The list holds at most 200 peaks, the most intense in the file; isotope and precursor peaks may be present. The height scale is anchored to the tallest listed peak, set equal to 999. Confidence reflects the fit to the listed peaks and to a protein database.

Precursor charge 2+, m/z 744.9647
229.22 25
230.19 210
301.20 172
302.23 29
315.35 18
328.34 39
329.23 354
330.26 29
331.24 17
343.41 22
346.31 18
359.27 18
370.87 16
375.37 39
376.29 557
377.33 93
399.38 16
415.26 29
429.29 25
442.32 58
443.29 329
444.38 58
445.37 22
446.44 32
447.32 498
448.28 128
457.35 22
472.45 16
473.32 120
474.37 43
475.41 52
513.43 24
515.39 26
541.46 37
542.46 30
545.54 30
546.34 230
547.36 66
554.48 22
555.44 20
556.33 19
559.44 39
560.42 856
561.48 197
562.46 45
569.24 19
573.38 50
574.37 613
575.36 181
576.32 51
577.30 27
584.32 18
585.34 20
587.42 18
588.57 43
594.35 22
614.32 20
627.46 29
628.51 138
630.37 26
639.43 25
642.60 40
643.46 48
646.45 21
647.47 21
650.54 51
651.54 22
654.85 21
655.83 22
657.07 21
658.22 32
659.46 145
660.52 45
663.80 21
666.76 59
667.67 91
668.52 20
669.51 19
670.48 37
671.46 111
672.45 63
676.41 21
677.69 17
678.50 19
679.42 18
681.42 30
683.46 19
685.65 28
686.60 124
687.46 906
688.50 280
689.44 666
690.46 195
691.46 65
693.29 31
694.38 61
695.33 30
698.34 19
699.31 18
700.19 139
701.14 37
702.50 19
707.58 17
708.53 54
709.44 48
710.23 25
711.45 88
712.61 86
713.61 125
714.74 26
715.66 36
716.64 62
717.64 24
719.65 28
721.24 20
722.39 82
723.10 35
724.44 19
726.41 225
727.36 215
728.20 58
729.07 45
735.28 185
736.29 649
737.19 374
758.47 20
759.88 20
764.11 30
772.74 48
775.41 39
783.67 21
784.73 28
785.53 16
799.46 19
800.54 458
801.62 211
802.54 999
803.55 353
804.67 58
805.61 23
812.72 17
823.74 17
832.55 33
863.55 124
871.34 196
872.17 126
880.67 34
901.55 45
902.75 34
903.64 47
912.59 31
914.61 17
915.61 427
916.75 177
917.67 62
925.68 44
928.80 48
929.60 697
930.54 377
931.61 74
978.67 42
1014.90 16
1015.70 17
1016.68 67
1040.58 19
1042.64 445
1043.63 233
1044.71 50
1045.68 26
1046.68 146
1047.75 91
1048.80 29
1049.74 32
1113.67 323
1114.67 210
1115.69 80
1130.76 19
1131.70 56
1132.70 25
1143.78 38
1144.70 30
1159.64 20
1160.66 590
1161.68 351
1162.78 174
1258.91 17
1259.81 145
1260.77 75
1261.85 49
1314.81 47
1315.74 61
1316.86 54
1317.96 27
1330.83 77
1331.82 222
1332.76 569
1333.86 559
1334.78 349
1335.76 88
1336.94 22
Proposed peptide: [TMT6plex]-VNMILELAK[TMT6plex], probability 0.99
Neutral mass: 1487.915 Da | Stretches of unproven order: none
Annotated peaks: 376.29 y1, 447.32 y2, 560.42 y3, 689.44 y4, 802.54 y5, 915.61 y6, 1046.68 y7, 1160.66 y8, 329.23 b1, 443.29 b2, 574.37 b3, 687.46 b4, 800.54 b5, 929.60 b6, 1042.64 b7, 1113.67 b8, 429.29 y2-18, 671.46 y4-18, 670.48 b4-17, 912.59 b6-17, 301.20 a1, 415.26 a2, 546.34 a3, 659.46 a4, 736.29 parent-18^2, 377.33 y1 13C, 444.38 b2 13C, 448.28 y2 13C, 561.48 y3 13C, 575.36 b3 13C, 688.50 b4 13C, 690.46 y4 13C, 801.62 b5 13C, 803.55 y5 13C, 916.75 y6 13C, 930.54 b6 13C, 1043.63 b7 13C, 1047.75 y7 13C, 1114.67 b8 13C, 1161.68 y8 13C

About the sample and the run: Biological source: Synechococcus elongatus PCC 7942 = FACHB-805. Pellet and supernatant proteins chloroform-methanol extracted, trypsin digested, TMT labelled and fractionated; nano C18 Reprosil column, 180 min ACN gradient, Orbitrap Fusion Lumos DDA top20 HCD. Conditions of this sample: strain: PCC 7942; time: dusk; extract: soluble supernatant fraction. Peptides were generated by digestion with trypsin. Fragmentation: CID; instrument: Orbitrap Fusion Lumos. Fragment masses are of low resolution, good to about 0.5 m/z.